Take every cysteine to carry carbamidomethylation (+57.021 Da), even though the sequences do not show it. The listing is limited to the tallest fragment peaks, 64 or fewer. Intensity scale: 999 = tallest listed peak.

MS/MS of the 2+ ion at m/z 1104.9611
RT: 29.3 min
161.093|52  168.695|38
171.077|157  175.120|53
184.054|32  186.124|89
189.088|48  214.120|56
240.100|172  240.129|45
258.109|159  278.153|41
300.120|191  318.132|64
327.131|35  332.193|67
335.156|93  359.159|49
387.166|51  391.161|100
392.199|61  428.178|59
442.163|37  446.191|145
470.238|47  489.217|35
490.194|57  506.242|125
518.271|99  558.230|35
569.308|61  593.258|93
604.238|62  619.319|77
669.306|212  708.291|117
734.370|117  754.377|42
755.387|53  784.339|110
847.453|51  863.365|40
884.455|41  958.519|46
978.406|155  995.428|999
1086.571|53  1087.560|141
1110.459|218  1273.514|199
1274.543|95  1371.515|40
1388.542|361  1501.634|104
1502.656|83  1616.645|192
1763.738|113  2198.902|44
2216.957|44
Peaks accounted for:
278.153: y2 +MK
392.199: y3 +N
506.242: y4 +N
669.306: y5 +Y
784.339: y6 +D
995.428: y8 +PN
1110.459: y9 +D
1273.514: y10 +Y
1388.542: y11 +D
1501.634: y12 +I
1616.645: y13 +D
1763.738: y14 +F
189.088: b2 +ST
318.132: b3 +E
446.191: b4 +Q
593.258: b5 +F
708.291: b6 +D
489.217: y4-NH3
978.406: y8-NH3
1371.515: y11-NH3
171.077: b2-H2O
300.120: b3-H2O
428.178: b4-H2O
161.093: a2
240.100: internal EQ-H2O
258.109: internal EQ
327.131: internal DPN
359.159: internal TEQ
391.161: internal QFD
490.194: internal YDPN
604.238: internal PNDYN
Match: STEQFDIDYDPNDYNNMK, very high
Mods: none | Monoisotopic mass: 2207.8953 Da | Explained intensity: 72% | Residues the ladder does not order: S1-T2, P11-N12, M17-K18

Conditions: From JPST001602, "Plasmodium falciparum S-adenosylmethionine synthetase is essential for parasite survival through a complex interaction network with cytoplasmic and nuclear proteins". The digesting enzyme was trypsin. Dissociation method: HCD.